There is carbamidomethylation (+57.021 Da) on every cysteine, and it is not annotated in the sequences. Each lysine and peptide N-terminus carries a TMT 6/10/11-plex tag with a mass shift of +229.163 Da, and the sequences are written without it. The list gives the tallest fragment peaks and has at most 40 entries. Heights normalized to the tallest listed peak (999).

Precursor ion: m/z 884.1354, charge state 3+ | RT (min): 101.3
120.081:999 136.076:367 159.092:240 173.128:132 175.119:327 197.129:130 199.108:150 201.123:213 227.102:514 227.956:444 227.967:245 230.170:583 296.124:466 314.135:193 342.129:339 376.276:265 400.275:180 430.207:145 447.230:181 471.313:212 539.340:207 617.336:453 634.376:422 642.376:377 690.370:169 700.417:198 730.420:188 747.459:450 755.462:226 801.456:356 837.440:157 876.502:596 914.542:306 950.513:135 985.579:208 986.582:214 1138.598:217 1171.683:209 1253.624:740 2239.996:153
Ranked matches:
* GIAYIEFDDPESVALALGLSGQR (0.99)
PTMs: only the fixed ones; Error: -0.3 ppm; Matched intensity: 76%
Ion assignments: {"120.081": "F immonium", "136.076": "Y immonium", "173.128": "int(LS-28)", "175.119": "y1", "199.108": "int(PE-28)", "201.123": "int(LS)", "227.102": "int(PE)", "230.170": "tag ion", "296.124": "int(PES-18)", "314.135": "int(PES)", "342.129": "int(DPE)", "400.275": "b2", "430.207": "y4-17", "447.230": "y4", "471.313": "b3", "617.336": "y6", "634.376": "b4", "730.420": "y7", "747.459": "b5", "801.456": "y8", "876.502": "b6", "914.542": "y9", "985.579": "y10", "986.582": "y10 13C", "1138.598": "b8", "1171.683": "y12", "1253.624": "b9"}

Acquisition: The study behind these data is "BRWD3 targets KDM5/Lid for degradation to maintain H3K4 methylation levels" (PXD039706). The sample is from Drosophila melanogaster. The digesting enzyme was trypsin. The instrument in this experiment was Orbitrap Fusion; ions were fragmented by HCD.